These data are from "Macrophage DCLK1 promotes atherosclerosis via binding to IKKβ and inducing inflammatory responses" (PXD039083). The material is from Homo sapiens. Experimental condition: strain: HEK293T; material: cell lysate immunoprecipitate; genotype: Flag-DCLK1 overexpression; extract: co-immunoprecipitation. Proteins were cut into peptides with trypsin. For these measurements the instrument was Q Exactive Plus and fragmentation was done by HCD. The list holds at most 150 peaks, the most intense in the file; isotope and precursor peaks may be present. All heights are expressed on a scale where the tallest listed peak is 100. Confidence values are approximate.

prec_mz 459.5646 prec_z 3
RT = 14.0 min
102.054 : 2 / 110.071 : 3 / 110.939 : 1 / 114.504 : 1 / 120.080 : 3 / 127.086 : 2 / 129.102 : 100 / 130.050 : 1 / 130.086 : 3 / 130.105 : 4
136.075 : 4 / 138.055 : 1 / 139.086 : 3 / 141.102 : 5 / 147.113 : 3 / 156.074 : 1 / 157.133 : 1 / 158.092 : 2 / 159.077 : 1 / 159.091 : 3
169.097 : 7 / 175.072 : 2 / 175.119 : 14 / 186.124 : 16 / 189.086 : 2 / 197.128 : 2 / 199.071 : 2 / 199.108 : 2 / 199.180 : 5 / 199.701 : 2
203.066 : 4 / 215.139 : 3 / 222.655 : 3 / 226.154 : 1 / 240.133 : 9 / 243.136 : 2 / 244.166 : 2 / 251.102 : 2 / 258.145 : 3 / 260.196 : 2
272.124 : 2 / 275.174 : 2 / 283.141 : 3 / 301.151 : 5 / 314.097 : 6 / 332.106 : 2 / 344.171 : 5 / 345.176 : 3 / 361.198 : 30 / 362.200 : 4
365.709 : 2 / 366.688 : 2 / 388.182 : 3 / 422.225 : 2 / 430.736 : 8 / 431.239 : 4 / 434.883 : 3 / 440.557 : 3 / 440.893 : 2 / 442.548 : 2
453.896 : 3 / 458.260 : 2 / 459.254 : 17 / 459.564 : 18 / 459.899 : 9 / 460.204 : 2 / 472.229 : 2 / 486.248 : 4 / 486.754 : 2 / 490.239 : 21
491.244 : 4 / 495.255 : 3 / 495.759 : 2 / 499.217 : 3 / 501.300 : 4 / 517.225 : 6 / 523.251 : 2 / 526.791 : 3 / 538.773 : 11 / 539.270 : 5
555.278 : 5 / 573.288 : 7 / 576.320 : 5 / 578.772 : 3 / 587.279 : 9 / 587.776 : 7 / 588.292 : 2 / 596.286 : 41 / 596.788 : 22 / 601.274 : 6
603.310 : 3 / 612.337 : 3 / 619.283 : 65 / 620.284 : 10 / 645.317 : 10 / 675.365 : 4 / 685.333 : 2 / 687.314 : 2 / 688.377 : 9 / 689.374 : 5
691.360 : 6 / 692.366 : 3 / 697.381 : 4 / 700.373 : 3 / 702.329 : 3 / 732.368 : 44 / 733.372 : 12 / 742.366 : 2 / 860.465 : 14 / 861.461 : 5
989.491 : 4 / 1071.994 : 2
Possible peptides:
  GKDSEKIEEWR (confident)
Modified residues: none
Mass error: -0.9 ppm
Matched intensity: 64%
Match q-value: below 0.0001
Assigned peaks: 619.283 y4, 732.368 y5, 596.286 y9^2, 361.198 y2, 596.788 y9^2+i, 490.239 y3, 459.564 prec^3, 186.124 b2, 175.119 y1, 860.465 y6, 733.372 y5+i, 538.773 y8^2, 645.317 b6, 620.284 y4+i, 587.279 y9-H2O^2, 459.899 prec^3+i, 240.133 int EK-H2O, 430.736 y6^2, 587.776 y9-H2O^2+i, 169.097 b2-NH3, 517.225 b5, 601.274 y4-H2O, 314.097 int DSE-H2O, 539.270 y8^2+i, 301.151 b3, 344.171 y2-NH3, 861.461 y6+i, 431.239 y6^2+i, 491.244 y3+i, 362.200 y2+i, 203.066 int DS, 486.248 y7-H2O^2, 159.091 immonium W, 440.557 y10^3, 283.141 b3-H2O, 215.139 int IE-CO, 258.145 int EK, 499.217 b5-H2O, 345.176 int SEK, 495.255 y7^2, 388.182 b4, 440.893 y10^3+i, 422.225 y6-NH3^2, 495.759 y7^2+i, 486.754 y7-H2O^2+i, 460.204 int KDSE, 175.072 int DS-CO, 158.092 y1-NH3, 472.229 y3-H2O, 332.106 int DSE, 243.136 int IE, 366.688 y5^2, 458.260 int SEKI, 102.054 immonium E